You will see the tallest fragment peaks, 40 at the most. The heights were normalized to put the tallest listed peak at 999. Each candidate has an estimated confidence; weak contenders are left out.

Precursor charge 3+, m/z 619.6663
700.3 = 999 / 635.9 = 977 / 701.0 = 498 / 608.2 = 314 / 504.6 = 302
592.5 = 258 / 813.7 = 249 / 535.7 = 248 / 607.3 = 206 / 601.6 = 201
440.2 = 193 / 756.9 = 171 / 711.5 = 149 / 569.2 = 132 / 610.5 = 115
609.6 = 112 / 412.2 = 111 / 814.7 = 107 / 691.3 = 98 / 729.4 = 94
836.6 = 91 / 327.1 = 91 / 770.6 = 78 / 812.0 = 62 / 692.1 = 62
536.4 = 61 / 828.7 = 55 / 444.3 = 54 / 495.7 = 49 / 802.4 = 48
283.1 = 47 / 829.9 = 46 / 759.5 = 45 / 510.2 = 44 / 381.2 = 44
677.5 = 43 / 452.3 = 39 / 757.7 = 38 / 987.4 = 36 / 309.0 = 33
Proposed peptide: ETNLESLPLVDTHSK[Label:13C(6)15N(2)]R[Label:13C(6)15N(4)]
How sure: 99%
Mods: a heavy SILAC label on K15 and a heavy SILAC label on R16 | Molecular formula: C66[13C]12H131N17[15N]6O28 | Theoretical neutral mass: 1855.9759 Da | Precursor error: +0.7 ppm | Source protein: Vimentin (Vim, P20152) | Location: 425-440 | Species: Mus musculus | Precursor neutral mass: 1855.977 Da | Stretches of unproven order: E1-N3, P8-V10, D11-R16
Ion assignments: [(327.1, "b3-H2O"), (381.2, "y6++"), (440.2, "b4-H2O"), (535.7, "y9++"), (569.2, "b5-H2O"), (592.5, "y10++"), (635.9, "y11++"), (700.3, "y12++"), (756.9, "y13++")]

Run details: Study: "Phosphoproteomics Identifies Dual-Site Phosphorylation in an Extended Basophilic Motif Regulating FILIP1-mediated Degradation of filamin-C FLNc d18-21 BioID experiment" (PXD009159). This sample is of Mus musculus origin. Triple SILAC C2 myotubes with electrical pulse stimulation for 4 h, 50 µM biotin for 24 h, lysates mixed 1:1:1, streptavidin bead capture, on-bead trypsin digestion, nano-RPLC C18 on LTQ Orbitrap Elite with CID. The sample: strain: C2; material: myotubes; treatment: electrical pulse stimulation 4 h; time: differentiation day 4; extract: streptavidin pull-down of biotinylated proteins; mixed conditions: BirA* control, BirA*-FLNc d18-21 with biotin, BirA*-FLNc d18-21 without biotin. Enzyme: trypsin. Instrument used: LTQ Orbitrap Elite. Expect fragment mass errors of up to 0.5 m/z.